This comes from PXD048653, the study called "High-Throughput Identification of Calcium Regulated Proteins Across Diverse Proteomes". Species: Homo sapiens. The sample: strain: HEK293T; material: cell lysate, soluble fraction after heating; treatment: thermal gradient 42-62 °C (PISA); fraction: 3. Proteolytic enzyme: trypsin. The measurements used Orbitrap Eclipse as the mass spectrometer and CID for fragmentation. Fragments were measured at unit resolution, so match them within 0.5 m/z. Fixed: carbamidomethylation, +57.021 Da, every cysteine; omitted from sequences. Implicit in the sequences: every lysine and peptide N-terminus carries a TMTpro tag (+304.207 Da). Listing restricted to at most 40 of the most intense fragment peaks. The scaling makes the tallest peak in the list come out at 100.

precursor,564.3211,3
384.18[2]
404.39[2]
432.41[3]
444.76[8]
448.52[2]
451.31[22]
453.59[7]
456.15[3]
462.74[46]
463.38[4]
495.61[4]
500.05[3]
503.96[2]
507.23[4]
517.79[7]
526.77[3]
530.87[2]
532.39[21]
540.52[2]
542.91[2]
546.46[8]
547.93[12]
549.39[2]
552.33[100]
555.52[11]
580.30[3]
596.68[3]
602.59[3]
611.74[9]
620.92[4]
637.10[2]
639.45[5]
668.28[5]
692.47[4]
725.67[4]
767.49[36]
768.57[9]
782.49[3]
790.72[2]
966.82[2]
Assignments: 451.31 (y(1) +K); 552.33 (y(2) +T); 639.45 (y(3) +S); 462.74 (y(6) 2+ +PST); 668.28 (b(3) +SEF); 767.49 (b(4) +V); 526.77 (b(7) 2+ +PST); 620.92 (b(9) 2+ +ST); 611.74 (b(9)-H2O 2+); 768.57 (b(4) 13C)
Call: SEFVPSTSTK
Match confidence: 99%
Lower-ranked matches: none in contention
Elemental formula: C63[13C]14H125N13[15N]4O24; Mass error: -1.2 ppm; Backbone bonds with an ion: 5 of 9; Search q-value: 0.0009; Protein: Intermembrane lipid transfer protein VPS13D (VPS13D, Q5THJ4); Protein positions: 2120-2129; Organism: Homo sapiens; Observed mass: 1689.941 Da; Order not shown by the fragments: S1-F3, P5-T7